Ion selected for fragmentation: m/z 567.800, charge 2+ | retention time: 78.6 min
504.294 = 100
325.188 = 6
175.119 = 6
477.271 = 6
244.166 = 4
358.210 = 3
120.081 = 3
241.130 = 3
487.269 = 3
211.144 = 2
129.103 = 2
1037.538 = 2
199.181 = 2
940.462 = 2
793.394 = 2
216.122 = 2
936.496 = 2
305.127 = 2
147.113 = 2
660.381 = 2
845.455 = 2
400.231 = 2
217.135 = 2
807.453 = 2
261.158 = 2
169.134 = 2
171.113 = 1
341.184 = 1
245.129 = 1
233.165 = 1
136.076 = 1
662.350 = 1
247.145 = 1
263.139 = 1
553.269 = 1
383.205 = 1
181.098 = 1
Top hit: PTEFFIPQR
Match confidence: probable
Chemical formula: C54H79N13O14 | Share of listed intensity explained: 12% | Residues the ladder does not order: F5-I6, P7-Q8
Explained peaks:
504.294 = 100 <unassigned>
325.188 = 6 <unassigned>
175.119 = 6 <y1>
477.271 = 6 <unassigned>
244.166 = 4 <unassigned>
358.210 = 3 <unassigned>
120.081 = 3 <imm F>
241.130 = 3 <unassigned>
487.269 = 3 <unassigned>
211.144 = 2 <unassigned>
129.103 = 2 <unassigned>
1037.538 = 2 <y8>
199.181 = 2 <unassigned>
940.462 = 2 <unassigned>
793.394 = 2 <unassigned>
216.122 = 2 <unassigned>
936.496 = 2 <y7>
305.127 = 2 <unassigned>
147.113 = 2 <unassigned>
660.381 = 2 <y5>
845.455 = 2 <unassigned>
400.231 = 2 <y3>
217.135 = 2 <unassigned>
807.453 = 2 <y6>
261.158 = 2 <unassigned>
169.134 = 2 <unassigned>
171.113 = 1 <a2>
341.184 = 1 <unassigned>
245.129 = 1 <unassigned>
233.165 = 1 <unassigned>
136.076 = 1 <unassigned>
662.350 = 1 <unassigned>
247.145 = 1 <unassigned>
263.139 = 1 <unassigned>
553.269 = 1 <unassigned>
383.205 = 1 <y3-NH3>
181.098 = 1 <b2-H2O>

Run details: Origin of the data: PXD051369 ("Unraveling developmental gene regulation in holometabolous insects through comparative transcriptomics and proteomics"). The analysed material came from Bombyx mori. The sample: material: whole animal; time: pupa, day 3 post-pupation; stage: pupa. The proteins had been digested by trypsin. Setup: Orbitrap Exploris 480, HCD.